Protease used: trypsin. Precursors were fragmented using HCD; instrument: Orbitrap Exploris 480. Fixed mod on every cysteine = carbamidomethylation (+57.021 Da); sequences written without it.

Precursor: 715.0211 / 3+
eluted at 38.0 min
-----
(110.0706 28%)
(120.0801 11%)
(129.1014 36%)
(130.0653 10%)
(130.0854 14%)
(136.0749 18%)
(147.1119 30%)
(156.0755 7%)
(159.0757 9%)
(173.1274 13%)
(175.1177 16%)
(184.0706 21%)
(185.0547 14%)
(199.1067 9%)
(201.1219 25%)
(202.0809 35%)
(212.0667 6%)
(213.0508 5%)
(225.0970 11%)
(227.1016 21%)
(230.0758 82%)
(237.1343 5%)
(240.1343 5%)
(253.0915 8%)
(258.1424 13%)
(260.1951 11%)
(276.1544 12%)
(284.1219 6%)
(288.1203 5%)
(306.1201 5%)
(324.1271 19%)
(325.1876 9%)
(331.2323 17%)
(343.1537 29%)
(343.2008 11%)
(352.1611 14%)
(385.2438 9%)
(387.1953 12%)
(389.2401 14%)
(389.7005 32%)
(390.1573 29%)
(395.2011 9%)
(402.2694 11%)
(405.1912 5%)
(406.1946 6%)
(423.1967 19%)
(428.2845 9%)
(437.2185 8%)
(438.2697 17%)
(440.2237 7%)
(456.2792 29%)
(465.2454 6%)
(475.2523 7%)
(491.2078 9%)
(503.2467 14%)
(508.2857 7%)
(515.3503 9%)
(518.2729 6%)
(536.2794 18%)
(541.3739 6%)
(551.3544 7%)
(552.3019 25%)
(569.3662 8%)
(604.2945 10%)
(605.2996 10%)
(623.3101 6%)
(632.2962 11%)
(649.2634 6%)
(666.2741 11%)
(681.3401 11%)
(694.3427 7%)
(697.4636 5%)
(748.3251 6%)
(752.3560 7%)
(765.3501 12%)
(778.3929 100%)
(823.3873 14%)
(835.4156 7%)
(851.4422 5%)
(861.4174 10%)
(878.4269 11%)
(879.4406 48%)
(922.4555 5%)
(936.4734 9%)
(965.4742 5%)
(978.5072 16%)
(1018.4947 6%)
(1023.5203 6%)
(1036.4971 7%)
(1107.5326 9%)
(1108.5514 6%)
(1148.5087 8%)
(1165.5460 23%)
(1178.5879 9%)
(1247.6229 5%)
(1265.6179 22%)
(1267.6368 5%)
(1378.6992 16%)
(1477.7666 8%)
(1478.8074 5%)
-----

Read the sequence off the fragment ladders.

Given a precursor m/z of 715.0211 and a charge of 3+, the neutral mass equals 2142.041 Da.

Start at 19.018 (water plus a proton) and follow the y series from the C-terminus:
y1 147.1119: +128.0941 = K
y2 276.1544: +129.0425 = E
y3 389.2401: +113.0857 = L/I
y4 552.3019: +163.0618 = Y
y5 681.3401: +129.0382 = E
y6 778.3929: +97.0528 = P
y7 879.4406: +101.0477 = T
y8 978.5072: +99.0666 = V
y10 1178.5879: +200.0807 = tentatively A + E, order unknown
y11 1265.6179: +87.0300 = S
y12 1378.6992: +113.0813 = L/I
y13 1477.7666: +99.0674 = V
Beyond the last y ion, up to the whole peptide (MH+): 665.28 = an unassigned stretch

b-ion series, N-terminus onward, starting at 1.007 (a proton):
b2 230.0758: +229.0685 = tentatively D + N, order unknown
b? 666.2741: +436.1983 = an unassigned stretch
b? 765.3501: +99.0760 = V
b? 878.4269: +113.0768 = L/I
b? 1036.4971: +158.0702 = tentatively A + S, or G + T, order unknown
b? 1165.5460: +129.0489 = E

b 1036.4971 plus y 1178.5879 differs from the neutral mass plus two protons by 71.03 = A

Together the steps give [gap 229.0685][gap 436.1983]VLSAEVTPEYLEK, with each open stretch written as its mass. Leu and Ile weigh the same, so both are written L.

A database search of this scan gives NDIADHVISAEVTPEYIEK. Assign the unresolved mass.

ND weighs 229.070, for the gap of 229.0685.
IADH weighs 436.207, for the gap of 436.1983.
Calculated mass 2142.048 Da; observed 2142.041 Da.

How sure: very strong
Fragment annotation:
147.1119: y1
276.1544: y2
389.2401: y3
552.3019: y4
681.3401: y5
778.3929: y6
389.7005: y6^2+
879.4406: y7
440.2237: y7^2+
978.5072: y8
1178.5879: y10
1265.6179: y11
1378.6992: y12
1477.7666: y13
230.0758: b2
666.2741: b6
765.3501: b7
878.4269: b8
1036.4971: b10
1165.5460: b11
129.1014: y1-H2O
130.0854: y1-NH3
258.1424: y2-H2O
130.0653: y2-NH3^2+
212.0667: b2-H2O
213.0508: b2-NH3
748.3251: b7-NH3
1018.4947: b10-H2O
1148.5087: b11-NH3
202.0809: a2
159.0757: internal SA
173.1274: internal IS-CO
199.1067: internal TP
201.1219: internal IS
225.0970: internal DH-CO
227.1016: internal PE
237.1343: internal HV
253.0915: internal DH
324.1271: internal ADH
352.1611: internal DHV
406.1946: internal EYI
423.1967: internal ADHV
465.2454: internal DHVI
491.2078: internal TPEY
503.2467: internal PEYI
110.0706: Imm-H
136.0749: Imm-Y